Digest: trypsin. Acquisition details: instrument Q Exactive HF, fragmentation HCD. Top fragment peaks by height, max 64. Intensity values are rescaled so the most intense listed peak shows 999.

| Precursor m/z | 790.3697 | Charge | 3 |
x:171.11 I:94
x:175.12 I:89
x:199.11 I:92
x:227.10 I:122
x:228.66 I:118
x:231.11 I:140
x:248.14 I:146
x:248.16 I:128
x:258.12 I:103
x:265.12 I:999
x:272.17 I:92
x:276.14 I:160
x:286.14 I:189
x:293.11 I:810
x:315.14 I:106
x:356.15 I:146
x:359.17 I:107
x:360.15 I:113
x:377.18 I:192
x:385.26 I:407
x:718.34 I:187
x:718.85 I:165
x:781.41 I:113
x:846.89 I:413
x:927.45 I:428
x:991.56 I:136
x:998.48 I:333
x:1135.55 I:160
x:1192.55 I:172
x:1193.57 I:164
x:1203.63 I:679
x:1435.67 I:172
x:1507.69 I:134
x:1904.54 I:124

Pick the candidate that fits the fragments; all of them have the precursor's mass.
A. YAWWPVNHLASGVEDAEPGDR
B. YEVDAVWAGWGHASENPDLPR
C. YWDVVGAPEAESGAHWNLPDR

It is B, YEVDAVWAGWGHASENPDLPR. b and y ion matches: 1 for A, 10 for B and 1 for C.

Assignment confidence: firm
Peaks accounted for: {"int(AV)": 171.11, "y1": 175.12, "int(WA)": 258.12, "a2": 265.12, "y2": 272.17, "int(VDA)": 286.14, "b2": 293.11, "int(WAG)": 315.14, "y3": 385.26, "y13++": 718.34, "y15++": 846.89, "y8": 927.45, "y9": 998.48, "y10": 1135.55, "y13": 1435.67}